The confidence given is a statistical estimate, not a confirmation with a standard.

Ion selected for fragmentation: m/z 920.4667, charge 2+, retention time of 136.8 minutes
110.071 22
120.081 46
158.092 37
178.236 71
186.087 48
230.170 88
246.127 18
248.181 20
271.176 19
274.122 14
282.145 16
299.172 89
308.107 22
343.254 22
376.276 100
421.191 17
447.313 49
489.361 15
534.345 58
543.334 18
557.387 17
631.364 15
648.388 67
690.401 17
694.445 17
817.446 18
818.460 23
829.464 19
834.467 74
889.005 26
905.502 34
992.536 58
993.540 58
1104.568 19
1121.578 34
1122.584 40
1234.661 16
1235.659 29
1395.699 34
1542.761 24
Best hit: NALFC(cam)LESAWNSAK(tmt)
Certainty: 99%
Elemental formula: C79[13C]4H127N20[15N]O24S
Mass error: +0.0 ppm
Explained intensity: 72%
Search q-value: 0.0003
Protein match: Alpha-2-macroglobulin (A2M, A0ABI7YCN6)
Taxon: Felis catus
Order not shown by the fragments: N1-A2, F4-C5
Peak assignments:
376.276,y1
299.172,b3
230.170,intact tag
834.467,y5
648.388,y4
534.345,y3
993.540,y7 M+1
992.536,y7
447.313,y2
186.087,b2
120.081,imm. F
1122.584,y8 M+1
158.092,a2
905.502,y6
1121.578,y8
308.107,internal FC(cam)
271.176,a3
817.446,y5-NH3
246.127,internal C(cam)L-CO
421.191,internal LFC(cam)
282.145,b3-NH3
1234.661,y9
631.364,y4-NH3
274.122,internal C(cam)L

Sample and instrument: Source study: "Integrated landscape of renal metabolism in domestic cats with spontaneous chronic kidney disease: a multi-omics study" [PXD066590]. Source species: Felis catus. Sample details: material: kidney medulla. The digest was prepared with trypsin. The experiment used Orbitrap Fusion Lumos as its mass spectrometer.